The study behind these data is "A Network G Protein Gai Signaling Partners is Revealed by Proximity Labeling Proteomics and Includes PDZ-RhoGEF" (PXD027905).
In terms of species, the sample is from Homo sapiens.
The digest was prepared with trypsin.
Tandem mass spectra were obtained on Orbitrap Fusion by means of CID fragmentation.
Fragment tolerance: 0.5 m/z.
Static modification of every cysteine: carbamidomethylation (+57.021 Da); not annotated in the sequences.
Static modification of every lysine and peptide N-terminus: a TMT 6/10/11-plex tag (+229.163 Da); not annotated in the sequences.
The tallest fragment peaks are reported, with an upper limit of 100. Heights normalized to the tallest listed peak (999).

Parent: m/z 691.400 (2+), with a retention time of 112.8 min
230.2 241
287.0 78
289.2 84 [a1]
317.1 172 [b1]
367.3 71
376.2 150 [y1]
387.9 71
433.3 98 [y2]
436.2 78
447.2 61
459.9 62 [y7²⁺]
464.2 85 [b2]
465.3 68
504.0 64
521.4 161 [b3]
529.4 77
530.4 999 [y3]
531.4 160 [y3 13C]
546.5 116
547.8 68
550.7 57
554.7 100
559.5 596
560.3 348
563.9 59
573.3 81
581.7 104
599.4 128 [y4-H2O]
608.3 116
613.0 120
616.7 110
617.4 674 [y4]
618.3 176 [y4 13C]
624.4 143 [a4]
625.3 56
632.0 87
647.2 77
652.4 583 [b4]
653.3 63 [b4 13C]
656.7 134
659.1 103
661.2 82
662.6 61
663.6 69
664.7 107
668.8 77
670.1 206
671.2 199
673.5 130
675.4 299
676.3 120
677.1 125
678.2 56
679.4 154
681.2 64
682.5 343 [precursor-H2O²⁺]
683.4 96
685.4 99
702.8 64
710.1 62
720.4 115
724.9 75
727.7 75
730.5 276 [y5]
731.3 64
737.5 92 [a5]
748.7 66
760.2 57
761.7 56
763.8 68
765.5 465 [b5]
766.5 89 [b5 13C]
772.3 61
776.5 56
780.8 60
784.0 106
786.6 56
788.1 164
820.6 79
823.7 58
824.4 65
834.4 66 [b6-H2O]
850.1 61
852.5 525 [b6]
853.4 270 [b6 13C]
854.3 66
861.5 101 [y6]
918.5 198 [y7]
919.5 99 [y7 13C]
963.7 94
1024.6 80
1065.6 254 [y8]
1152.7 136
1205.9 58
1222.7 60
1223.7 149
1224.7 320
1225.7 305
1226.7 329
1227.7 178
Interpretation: SFGMLSPGK (99%)
Mods: only the fixed ones
Elemental formula: C57[13C]8H106N12[15N]2O16S
Theoretical neutral mass: 1380.7841 Da
Matched intensity: 44%
From protein: Protein AHNAK2 (AHNAK2, Q8IVF2)
Peptide ends: one end was not made by the enzyme
Residues the ladder does not order: none